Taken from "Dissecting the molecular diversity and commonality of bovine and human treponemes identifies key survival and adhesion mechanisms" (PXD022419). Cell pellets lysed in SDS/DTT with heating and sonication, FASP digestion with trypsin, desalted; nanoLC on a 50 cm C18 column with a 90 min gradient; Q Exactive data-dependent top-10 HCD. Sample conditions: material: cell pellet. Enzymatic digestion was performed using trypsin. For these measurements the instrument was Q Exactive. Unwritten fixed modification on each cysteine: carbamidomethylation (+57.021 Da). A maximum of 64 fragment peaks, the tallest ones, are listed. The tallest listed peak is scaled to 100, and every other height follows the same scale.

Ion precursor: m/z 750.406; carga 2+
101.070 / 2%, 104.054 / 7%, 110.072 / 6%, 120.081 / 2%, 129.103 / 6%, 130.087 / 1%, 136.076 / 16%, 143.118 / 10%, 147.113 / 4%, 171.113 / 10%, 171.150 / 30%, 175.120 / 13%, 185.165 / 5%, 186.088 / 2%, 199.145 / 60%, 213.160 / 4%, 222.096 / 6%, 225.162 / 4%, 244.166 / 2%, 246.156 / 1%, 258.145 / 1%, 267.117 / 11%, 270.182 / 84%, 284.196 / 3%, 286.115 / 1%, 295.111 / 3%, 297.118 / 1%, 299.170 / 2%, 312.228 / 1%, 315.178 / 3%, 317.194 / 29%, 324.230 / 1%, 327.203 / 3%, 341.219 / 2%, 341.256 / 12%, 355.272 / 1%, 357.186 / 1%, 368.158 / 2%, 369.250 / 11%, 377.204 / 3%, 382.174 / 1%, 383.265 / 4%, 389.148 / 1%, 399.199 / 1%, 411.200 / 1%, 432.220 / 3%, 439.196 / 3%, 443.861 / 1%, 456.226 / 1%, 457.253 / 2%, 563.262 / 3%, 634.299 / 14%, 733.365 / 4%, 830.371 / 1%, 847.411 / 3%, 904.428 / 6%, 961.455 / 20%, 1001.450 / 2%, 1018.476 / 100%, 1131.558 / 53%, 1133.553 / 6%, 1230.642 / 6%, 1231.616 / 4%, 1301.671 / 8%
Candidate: VVAVIGGGNVAMDAAR
Match probability: 0.99
Not ruled out: none close
Calculated mass: 1498.7926 Da | Backbone bonds with an ion: 14 of 15 | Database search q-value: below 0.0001 | From protein: Glutamate synthase (NADPH), homotetrameric (HMPREF9195_00911, A0AA87TGR8) | Position in protein: 324-339 | Observed mass: 1498.797 Da
Annotation: 1018.476: y11; 270.182: b3; 199.145: b2; 1131.558: y12; 171.150: a2; 317.194: y3; 961.455: y10; 634.299: y6; 175.120: y1; 341.256: a4; 369.250: b4; 143.118: internal VA-CO; 171.113: internal VA; 1301.671: y14; 104.054: immonium M; 904.428: y9; 185.165: internal VI-CO; 213.160: internal VI; 733.365: y7; 383.265: internal VAVI; 563.262: y5; 284.196: internal AVI; 327.203: internal VIGG; 432.220: y4; 847.411: y8; 1001.450: y11-NH3; 341.219: internal AVIG; 286.115: internal GGGN; 389.148: internal AMDA; 246.156: y2